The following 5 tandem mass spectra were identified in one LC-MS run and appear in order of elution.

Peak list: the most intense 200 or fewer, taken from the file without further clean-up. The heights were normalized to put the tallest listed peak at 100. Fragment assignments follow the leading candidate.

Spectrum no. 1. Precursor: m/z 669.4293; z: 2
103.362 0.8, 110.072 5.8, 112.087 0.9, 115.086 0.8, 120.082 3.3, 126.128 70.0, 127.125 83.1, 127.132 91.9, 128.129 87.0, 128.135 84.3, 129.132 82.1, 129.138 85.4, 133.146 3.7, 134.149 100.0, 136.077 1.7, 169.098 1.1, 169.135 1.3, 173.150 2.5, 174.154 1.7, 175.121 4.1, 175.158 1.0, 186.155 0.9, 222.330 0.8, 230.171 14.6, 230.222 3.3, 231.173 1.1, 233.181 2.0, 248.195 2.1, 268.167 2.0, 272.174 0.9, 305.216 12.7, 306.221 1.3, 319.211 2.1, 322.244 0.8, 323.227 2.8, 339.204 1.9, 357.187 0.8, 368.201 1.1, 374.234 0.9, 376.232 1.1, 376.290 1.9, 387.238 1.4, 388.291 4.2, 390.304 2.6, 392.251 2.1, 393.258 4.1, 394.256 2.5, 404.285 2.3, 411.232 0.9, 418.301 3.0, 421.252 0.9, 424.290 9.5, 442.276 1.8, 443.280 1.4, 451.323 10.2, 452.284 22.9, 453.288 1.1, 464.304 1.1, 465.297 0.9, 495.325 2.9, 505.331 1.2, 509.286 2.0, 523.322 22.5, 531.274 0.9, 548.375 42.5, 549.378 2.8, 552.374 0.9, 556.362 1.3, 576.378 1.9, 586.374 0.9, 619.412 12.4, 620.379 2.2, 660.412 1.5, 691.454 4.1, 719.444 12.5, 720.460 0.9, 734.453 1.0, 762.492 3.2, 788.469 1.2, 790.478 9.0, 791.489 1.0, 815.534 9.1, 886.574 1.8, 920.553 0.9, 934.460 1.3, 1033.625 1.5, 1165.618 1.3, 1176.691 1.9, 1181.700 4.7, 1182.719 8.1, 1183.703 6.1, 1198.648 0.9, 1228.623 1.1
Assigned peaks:
tag reporter: 134.149
tag reporter: 127.132
tag reporter: 128.129
tag reporter: 129.138
tag reporter: 128.135
tag reporter: 127.125
tag reporter: 129.132
tag reporter: 126.128
y2: 548.375
b1: 452.284
b2: 523.322
intact tag: 305.216
b4: 719.444
y3: 619.412
y1: 451.323
a1: 424.290
y5: 815.534
b5: 790.478
a4: 691.454
tag reporter: 133.146
F immonium: 120.082
a2: 495.325
y2 iso1: 549.378
b3: 620.379
APV internal: 268.167
APVA internal: 339.204
y6: 886.574
intact tag iso1: 306.221
AP internal: 169.098
b1 iso1: 453.288
First choice: (tmtpro)-FAPVAPK(tmtpro), 99%

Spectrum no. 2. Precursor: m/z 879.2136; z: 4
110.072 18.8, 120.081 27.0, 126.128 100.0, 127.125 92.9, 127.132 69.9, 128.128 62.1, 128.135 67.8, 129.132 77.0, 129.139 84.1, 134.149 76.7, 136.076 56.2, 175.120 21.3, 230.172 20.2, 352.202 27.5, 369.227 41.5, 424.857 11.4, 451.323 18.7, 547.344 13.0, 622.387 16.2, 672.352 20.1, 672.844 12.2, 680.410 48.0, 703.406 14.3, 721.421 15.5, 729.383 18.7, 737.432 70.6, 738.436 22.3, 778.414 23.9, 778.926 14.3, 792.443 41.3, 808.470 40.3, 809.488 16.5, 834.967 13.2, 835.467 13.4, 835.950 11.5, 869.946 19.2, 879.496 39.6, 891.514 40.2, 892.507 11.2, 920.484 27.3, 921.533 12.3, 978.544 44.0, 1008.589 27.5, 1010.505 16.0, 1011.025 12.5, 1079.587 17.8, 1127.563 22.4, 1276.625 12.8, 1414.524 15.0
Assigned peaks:
tag reporter: 126.128
tag reporter: 127.125
tag reporter: 129.139
tag reporter: 129.132
tag reporter: 134.149
y7: 737.432
tag reporter: 127.132
tag reporter: 128.135
tag reporter: 128.128
Y immonium: 136.076
y6: 680.410
b7: 978.544
y3: 369.227
b5: 792.443
y8: 808.470
b6: 891.514
y3-17: 352.202
y10: 1008.589
b15(2+): 920.484
F immonium: 120.081
b19-18(2+): 1127.563
y7 iso1: 738.436
y1: 175.120
b14(2+): 869.946
H immonium: 110.072
b2: 547.344
b17-17(2+): 1011.025
First choice: (tmtpro)-ELSSAVSPPNLHSDTPTFSYASLAGPTIPPR, 90%

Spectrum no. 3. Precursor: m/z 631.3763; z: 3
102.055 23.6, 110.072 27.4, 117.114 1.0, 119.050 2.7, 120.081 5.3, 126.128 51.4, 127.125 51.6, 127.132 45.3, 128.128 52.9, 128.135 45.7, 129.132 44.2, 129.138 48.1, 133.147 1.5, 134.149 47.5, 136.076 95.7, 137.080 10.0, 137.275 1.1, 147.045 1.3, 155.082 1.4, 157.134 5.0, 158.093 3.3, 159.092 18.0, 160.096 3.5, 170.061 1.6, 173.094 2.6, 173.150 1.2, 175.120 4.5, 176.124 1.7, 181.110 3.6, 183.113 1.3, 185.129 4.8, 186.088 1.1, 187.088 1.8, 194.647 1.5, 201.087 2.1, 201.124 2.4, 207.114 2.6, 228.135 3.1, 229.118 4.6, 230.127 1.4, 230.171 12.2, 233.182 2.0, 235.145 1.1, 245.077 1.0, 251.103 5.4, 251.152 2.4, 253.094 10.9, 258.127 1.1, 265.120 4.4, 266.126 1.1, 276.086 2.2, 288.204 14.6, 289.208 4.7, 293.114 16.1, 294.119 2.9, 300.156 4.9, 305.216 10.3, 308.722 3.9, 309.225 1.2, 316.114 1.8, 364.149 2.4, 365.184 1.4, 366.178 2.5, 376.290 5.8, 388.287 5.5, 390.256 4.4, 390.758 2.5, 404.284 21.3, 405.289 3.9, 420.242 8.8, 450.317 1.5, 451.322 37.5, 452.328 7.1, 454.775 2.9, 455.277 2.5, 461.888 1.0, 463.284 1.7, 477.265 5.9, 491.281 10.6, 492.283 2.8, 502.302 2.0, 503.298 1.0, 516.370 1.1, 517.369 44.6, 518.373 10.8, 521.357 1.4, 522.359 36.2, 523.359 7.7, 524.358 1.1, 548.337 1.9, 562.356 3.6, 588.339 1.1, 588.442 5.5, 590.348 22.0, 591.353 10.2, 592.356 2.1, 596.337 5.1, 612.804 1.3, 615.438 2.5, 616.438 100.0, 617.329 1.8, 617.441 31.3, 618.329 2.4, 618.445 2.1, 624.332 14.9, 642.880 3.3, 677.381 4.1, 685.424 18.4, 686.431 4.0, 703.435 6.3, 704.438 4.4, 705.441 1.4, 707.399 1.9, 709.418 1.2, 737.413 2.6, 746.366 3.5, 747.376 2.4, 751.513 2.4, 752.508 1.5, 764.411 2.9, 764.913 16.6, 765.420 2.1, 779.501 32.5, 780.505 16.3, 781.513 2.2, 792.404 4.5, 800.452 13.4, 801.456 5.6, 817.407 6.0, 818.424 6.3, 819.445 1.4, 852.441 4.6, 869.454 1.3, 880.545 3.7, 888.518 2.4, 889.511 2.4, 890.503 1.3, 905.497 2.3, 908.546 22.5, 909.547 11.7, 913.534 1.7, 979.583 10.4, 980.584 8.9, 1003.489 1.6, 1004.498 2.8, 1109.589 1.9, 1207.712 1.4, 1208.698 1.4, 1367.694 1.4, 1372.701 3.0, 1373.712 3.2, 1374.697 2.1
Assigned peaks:
b3: 616.438
Y immonium: 136.076
tag reporter: 128.128
tag reporter: 127.125
tag reporter: 126.128
tag reporter: 129.138
tag reporter: 134.149
tag reporter: 128.135
tag reporter: 127.132
b2: 517.369
tag reporter: 129.132
y1: 451.322
y2: 522.359
b4: 779.501
b3 iso1: 617.441
E immonium: 102.055
b5: 908.546
b1: 404.284
y3: 685.424
b4 iso1: 780.505
YE internal: 293.114
y4: 800.452
b5 iso1: 909.547
b2 iso1: 518.373
b6: 979.583
intact tag: 305.216
Y immonium iso1: 137.080
b6 iso1: 980.584
y2 iso1: 523.359
y1 iso1: 452.328
a1: 376.290
y4 iso1: 801.456
a3: 588.442
AL-28 internal: 157.134
ALD internal: 300.156
AL internal: 185.129
LD internal: 229.118
YE-28 internal: 265.120
y3 iso1: 686.431
b1 iso1: 405.289
a5: 880.545
YE internal iso1: 294.119
EA-28 internal: 173.094
YEA internal: 364.149
LD-28 internal: 201.124
b4 iso2: 781.513
EA internal: 201.087
b3 iso2: 618.445
y5: 913.534
tag reporter: 133.147
y2 iso2: 524.358
YE-28 internal iso1: 266.126
First choice: (tmtpro)-VLVYEALDYAK(tmtpro), 99%

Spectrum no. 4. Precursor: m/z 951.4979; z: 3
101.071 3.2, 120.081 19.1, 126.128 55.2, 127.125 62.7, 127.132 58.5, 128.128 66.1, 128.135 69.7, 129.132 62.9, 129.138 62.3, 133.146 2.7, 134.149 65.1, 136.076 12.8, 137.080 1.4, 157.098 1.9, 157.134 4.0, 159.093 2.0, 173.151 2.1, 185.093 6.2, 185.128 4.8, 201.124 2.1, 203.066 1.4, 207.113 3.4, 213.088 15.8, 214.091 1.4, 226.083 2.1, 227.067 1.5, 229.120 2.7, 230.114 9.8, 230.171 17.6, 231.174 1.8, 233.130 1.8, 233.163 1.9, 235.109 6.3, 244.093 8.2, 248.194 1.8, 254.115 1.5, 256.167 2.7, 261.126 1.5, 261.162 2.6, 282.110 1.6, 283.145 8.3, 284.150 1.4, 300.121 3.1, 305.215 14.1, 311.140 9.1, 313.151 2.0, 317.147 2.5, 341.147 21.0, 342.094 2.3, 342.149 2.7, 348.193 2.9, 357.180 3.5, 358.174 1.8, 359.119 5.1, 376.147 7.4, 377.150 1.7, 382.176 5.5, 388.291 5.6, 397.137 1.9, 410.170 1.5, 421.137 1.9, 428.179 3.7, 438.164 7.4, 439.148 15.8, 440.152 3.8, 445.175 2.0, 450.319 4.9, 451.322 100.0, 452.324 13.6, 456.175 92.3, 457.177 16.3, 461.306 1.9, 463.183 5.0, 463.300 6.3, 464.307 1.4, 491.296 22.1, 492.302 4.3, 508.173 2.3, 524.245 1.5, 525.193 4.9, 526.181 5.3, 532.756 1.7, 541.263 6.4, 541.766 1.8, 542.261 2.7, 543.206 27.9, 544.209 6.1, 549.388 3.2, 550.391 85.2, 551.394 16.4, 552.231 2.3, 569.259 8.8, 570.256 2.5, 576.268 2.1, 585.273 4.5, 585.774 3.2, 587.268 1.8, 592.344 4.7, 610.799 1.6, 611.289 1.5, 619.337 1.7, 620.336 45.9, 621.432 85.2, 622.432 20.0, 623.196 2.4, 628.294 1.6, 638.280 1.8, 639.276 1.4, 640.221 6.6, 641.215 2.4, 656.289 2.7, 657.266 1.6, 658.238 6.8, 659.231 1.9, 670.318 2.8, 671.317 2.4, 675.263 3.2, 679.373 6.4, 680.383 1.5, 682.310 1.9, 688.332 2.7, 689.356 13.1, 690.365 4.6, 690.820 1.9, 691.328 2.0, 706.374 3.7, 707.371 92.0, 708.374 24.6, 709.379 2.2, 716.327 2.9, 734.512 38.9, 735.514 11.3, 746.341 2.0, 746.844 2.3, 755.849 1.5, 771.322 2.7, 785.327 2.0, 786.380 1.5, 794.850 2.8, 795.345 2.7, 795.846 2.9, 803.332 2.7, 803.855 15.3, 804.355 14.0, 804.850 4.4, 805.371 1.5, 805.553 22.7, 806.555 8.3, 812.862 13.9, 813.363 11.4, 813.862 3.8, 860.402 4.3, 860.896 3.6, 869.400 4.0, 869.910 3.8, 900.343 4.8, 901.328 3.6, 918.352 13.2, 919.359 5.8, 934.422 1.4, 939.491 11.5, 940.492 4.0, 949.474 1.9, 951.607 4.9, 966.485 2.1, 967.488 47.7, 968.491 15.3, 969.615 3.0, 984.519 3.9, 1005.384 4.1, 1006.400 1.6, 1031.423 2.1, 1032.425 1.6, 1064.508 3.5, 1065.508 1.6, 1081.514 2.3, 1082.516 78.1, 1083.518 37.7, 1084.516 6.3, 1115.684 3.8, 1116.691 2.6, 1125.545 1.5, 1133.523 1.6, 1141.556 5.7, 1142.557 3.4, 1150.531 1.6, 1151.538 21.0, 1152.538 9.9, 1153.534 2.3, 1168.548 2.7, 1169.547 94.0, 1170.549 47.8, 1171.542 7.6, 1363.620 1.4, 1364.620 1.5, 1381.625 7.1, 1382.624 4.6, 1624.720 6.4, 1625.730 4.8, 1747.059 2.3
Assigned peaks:
y1: 451.322
b7: 1169.547
PDQD internal: 456.175
b3: 707.371
y2: 550.391
y3: 621.432
b6: 1082.516
tag reporter: 128.135
tag reporter: 128.128
tag reporter: 134.149
tag reporter: 129.132
tag reporter: 127.125
tag reporter: 129.138
tag reporter: 127.132
tag reporter: 126.128
b7 iso1: 1170.549
b5: 967.488
b2: 620.336
y4: 734.512
b6 iso1: 1083.518
b3 iso1: 708.374
y5: 805.553
b1: 491.296
b7-18: 1151.538
PDQ internal: 341.147
y3 iso1: 622.432
F immonium: 120.081
y2 iso1: 551.394
PDQD internal iso1: 457.177
PD internal: 213.088
b5 iso1: 968.491
intact tag: 305.215
y1 iso1: 452.324
b3-18: 689.356
Y immonium: 136.076
a5: 939.491
y4 iso1: 735.514
b7-18 iso1: 1152.538
FY internal: 311.140
PDQDL internal: 569.259
y5 iso1: 806.555
FY-28 internal: 283.145
DQ internal: 244.093
b9: 1381.625
b11: 1624.720
a3: 679.373
b6 iso2: 1084.516
a1: 463.300
YA internal: 235.109
SP internal: 185.093
a7: 1141.556
FYA internal: 382.176
DQD internal: 359.119
SPYD internal: 463.183
AI internal: 185.128
b11 iso1: 1625.730
a2: 592.344
b3-18 iso1: 690.365
b9 iso1: 1382.624
b1 iso1: 492.302
AI-28 internal: 157.134
a5 iso1: 940.492
y7: 1115.684
SPDQ internal: 428.179
QDL internal: 357.180
b6-18: 1064.508
YA-28 internal: 207.113
a7 iso1: 1142.557
Q immonium: 101.071
PYDSPD internal: 675.263
DSP internal: 300.121
PDQDLF internal: 716.327
YAI internal: 348.193
PDQ internal iso1: 342.149
AIA internal: 256.167
tag reporter: 133.146
DL internal: 229.120
y7 iso1: 1116.691
LF internal: 261.162
b7-18 iso2: 1153.534
b3 iso2: 709.379
DL-28 internal: 201.124
W immonium: 159.093
SP-28 internal: 157.098
b5-18: 949.474
PY-28 internal: 233.130
b6-18 iso1: 1065.508
DSP-18 internal: 282.110
b9-18 iso1: 1364.620
PY internal: 261.126
a3 iso1: 680.383
a1 iso1: 464.307
PD internal iso1: 214.091
DS internal: 203.066
b9-18: 1363.620
Y immonium iso1: 137.080
FY-28 internal iso1: 284.150
First choice: (tmtpro)-WESPYDSPDQDLFYAIAVK(tmtpro), 99%

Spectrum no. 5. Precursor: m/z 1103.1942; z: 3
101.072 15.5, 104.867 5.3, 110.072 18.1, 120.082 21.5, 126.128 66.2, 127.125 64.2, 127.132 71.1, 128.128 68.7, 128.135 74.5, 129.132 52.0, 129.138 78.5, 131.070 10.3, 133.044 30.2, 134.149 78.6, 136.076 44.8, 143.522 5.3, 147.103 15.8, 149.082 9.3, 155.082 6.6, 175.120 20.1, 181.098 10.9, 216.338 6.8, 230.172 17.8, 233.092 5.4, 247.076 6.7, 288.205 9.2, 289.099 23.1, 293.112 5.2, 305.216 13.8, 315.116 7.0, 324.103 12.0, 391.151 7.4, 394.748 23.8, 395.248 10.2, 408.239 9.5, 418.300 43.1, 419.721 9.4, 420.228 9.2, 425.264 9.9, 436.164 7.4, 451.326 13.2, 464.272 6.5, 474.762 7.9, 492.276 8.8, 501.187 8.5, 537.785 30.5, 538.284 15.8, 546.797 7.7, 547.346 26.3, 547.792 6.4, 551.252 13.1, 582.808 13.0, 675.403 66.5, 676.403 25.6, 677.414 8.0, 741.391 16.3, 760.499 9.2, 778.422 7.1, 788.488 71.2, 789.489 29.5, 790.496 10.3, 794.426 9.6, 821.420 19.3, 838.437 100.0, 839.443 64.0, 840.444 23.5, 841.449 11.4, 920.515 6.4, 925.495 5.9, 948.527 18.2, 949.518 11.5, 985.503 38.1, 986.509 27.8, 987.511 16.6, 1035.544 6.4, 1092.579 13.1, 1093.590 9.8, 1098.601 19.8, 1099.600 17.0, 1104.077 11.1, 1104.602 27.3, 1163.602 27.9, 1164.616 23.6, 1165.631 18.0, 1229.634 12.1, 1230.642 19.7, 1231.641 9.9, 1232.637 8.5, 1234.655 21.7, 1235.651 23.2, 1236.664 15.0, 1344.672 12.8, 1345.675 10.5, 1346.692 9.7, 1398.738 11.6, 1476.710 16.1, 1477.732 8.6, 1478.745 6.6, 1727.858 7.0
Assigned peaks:
y7: 838.437
tag reporter: 134.149
tag reporter: 129.138
tag reporter: 128.135
b4: 788.488
tag reporter: 127.132
tag reporter: 128.128
b3: 675.403
tag reporter: 126.128
tag reporter: 127.125
y7 iso1: 839.443
tag reporter: 129.132
Y immonium: 136.076
b1: 418.300
y8: 985.503
C(cam) immonium: 133.044
b4 iso1: 789.489
b8: 1163.602
y8 iso1: 986.509
b2: 547.346
b3 iso1: 676.403
y7 iso2: 840.444
b9 iso1: 1235.651
C(cam)Q internal: 289.099
b9: 1234.655
F immonium: 120.082
y1: 175.120
y9: 1098.601
y7-17: 821.420
b5: 948.527
H immonium: 110.072
y9 iso1: 1099.600
y8 iso2: 987.511
y6: 741.391
Q immonium: 101.072
b9 iso2: 1236.664
intact tag: 305.216
b7: 1092.579
y11: 1344.672
y10: 1229.634
YC(cam) internal: 324.103
y7 iso3: 841.449
y11 iso1: 1345.675
b4 iso2: 790.496
y3: 425.264
b7 iso1: 1093.590
y3-17: 408.239
y7(2+): 419.721
y2: 288.205
a4: 760.499
C(cam)QF internal: 436.164
PGC(cam) internal: 315.116
MD internal: 247.076
PG internal: 155.082
b6: 1035.544
First choice: (tmtpro)-IEQLC(cam)SGAAYC(cam)QFMDMLFPGC(cam)VHLR, 99%

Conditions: Sample: Mus musculus. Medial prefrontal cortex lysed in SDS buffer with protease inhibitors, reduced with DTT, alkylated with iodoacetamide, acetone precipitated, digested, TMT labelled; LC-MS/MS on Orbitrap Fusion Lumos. The sample: material: medial prefrontal cortex. Protease for the digest: trypsin. Analysis was carried out on Orbitrap Fusion Lumos.